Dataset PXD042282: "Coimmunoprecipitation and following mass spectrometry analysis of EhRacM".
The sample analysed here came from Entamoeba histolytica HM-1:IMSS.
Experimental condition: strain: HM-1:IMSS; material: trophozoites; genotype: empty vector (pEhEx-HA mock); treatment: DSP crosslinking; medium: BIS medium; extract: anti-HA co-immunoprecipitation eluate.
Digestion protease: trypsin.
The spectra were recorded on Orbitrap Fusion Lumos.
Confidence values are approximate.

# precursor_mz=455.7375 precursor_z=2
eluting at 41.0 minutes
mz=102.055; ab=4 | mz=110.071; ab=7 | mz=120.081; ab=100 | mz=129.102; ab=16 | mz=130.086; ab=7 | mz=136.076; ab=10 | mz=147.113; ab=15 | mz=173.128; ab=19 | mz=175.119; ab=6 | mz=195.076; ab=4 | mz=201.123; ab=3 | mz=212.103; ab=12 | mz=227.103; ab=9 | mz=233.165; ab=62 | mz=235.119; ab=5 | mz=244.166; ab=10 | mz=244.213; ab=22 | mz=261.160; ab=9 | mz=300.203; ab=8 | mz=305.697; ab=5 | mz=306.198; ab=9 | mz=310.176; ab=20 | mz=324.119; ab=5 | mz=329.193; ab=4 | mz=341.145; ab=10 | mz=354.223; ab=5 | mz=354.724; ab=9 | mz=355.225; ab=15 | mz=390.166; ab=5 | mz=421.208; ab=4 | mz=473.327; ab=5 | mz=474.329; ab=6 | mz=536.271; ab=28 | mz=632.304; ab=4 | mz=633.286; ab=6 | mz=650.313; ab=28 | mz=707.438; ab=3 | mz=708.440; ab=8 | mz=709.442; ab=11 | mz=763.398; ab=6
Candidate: FINPEYK
ID confidence: 0.99
Not ruled out: none close
Modifications: none
Calculated mass: 909.4596 Da
Precursor error: +0.9 ppm
Cleavages seen: 5 of 6
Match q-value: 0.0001
Protein match: Multidrug resistance protein, putative (EHI_100320, C4M0V2)
Neutral mass: 909.460 Da
Identified fragments: 102.055: imm(E) | 120.081: imm(F) | 129.102: y1-H2O | 130.086: y1-NH3 | 136.076: imm(Y) | 147.113: y1 | 212.103: internal-NP | 227.103: internal-PE | 233.165: a2 | 261.160: b2 | 310.176: y2 | 341.145: internal-NPE | 390.166: internal-PEY | 421.208: y3-H2O | 536.271: y4 | 632.304: y5-H2O | 633.286: y5-NH3 | 650.313: y5 | 763.398: y6